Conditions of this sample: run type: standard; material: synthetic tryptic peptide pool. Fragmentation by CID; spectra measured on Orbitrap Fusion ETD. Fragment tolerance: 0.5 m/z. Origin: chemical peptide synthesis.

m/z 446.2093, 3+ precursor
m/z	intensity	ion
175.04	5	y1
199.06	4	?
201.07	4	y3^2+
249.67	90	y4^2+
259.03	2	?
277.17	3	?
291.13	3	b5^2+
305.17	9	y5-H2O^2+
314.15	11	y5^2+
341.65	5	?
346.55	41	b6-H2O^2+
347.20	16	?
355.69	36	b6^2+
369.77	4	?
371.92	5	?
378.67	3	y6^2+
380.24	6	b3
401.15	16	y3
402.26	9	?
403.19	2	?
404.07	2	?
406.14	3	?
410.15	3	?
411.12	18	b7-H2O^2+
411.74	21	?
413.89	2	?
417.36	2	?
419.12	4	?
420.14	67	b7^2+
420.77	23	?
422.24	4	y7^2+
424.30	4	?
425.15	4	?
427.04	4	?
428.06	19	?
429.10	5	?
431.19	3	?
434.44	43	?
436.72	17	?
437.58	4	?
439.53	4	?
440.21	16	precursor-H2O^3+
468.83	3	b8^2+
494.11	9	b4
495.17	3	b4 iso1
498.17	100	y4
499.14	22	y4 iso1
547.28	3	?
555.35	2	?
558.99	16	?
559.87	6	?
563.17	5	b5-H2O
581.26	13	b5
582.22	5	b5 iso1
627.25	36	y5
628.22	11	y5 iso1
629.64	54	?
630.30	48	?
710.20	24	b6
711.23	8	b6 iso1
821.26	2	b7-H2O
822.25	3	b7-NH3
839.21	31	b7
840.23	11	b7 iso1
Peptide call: HLENSEEPPER
Assignment confidence: confident
Other candidates: nothing close
PTMs: none; Elemental formula: C55H85N17O22; Share of listed intensity explained: 64%; Backbone bonds with an ion: 7 of 10; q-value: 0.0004; Residues whose order the peaks leave open: H1-E3, P9-E10